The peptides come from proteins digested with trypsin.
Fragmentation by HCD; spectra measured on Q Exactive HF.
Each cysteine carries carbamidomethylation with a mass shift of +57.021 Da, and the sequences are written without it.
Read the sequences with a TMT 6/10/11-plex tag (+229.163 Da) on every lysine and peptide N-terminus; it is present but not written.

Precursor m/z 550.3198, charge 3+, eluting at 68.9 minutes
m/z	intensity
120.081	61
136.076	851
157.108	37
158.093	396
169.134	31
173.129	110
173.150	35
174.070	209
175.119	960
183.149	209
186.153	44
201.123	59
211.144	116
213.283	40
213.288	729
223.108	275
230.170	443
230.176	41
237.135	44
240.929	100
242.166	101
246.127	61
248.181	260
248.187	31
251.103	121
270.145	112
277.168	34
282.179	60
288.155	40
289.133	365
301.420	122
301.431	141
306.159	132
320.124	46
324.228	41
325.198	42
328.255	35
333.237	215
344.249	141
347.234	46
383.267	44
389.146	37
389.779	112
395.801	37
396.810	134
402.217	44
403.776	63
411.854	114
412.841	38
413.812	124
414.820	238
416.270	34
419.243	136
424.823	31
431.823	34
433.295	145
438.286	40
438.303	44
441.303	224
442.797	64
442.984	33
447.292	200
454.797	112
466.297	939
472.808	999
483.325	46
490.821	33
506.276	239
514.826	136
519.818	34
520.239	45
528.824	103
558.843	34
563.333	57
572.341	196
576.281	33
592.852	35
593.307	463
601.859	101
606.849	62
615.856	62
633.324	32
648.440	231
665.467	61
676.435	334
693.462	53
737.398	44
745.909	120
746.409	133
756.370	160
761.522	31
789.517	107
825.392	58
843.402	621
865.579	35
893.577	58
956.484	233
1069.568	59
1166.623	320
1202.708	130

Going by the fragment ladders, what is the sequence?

The precursor ion at m/z 550.3198 carries charge 3+, so its neutral mass is 1647.938 Da.

y ladder from the C-terminus, baseline water + proton = 19.018:
y1 175.119: +156.101 = R
y2 306.159: +131.040 = M
y3 419.243: +113.084 = L/I
y4 506.276: +87.033 = S
y5 593.307: +87.031 = S
y6 756.370: +163.063 = Y
y7 843.402: +87.032 = S
y8 956.484: +113.082 = L/I
y9 1069.568: +113.084 = L/I
y10 1166.623: +97.055 = P
Remaining mass between the last y ion and MH+: 482.32 = maybe P + R, after taking off the terminal +229.16; order not shown

b ions read from the N-terminal end; the starting point is a proton (1.007):
b2 483.325: +482.318 = maybe P + R, after taking off the terminal +229.16; order not shown
b4 693.462: +210.137 = maybe L/I + P; order not shown
b6 893.577: +200.115 = maybe L/I + S, or T + V; order not shown

Partial sequence: (482.318 Da)PLLSYSSLMR. Any L could be I.

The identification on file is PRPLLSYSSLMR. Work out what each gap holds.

482.318: [+229.1629]-PR, 482.317 by calculation
The whole peptide comes to 1647.933 Da, against 1647.938 measured.

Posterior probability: 0.99
Fragment matches: 175.119 [y1] | 306.159 [y2] | 419.243 [y3] | 506.276 [y4] | 593.307 [y5] | 756.370 [y6] | 843.402 [y7] | 956.484 [y8] | 1069.568 [y9] | 1166.623 [y10] | 483.325 [b2] | 242.166 [b2 2+] | 693.462 [b4] | 347.234 [b4 2+] | 403.776 [b5 2+] | 893.577 [b6] | 447.292 [b6 2+] | 528.824 [b7 2+] | 572.341 [b8 2+] | 615.856 [b9 2+] | 157.108 [y1-H2O] | 158.093 [y1-NH3] | 289.133 [y2-NH3] | 402.217 [y3-NH3] | 576.281 [y5-NH3] | 288.155 [y5-H2O 2+] | 825.392 [y7-H2O] | 466.297 [b2-NH3] | 282.179 [b3-NH3 2+] | 676.435 [b4-NH3] | 789.517 [b5-NH3] | 438.286 [b6-H2O 2+] | 519.818 [b7-H2O 2+] | 563.333 [b8-H2O 2+] | 606.849 [b9-H2O 2+] | 665.467 [a4] | 865.579 [a6] | 173.129 [internal LS-CO] | 183.149 [internal PL-CO] | 201.123 [internal LS] | 211.144 [internal PL] | 223.108 [internal SY-CO] | 251.103 [internal SY] | 324.228 [internal PLL] | 136.076 [imm. Y] | 230.170 [tag ion]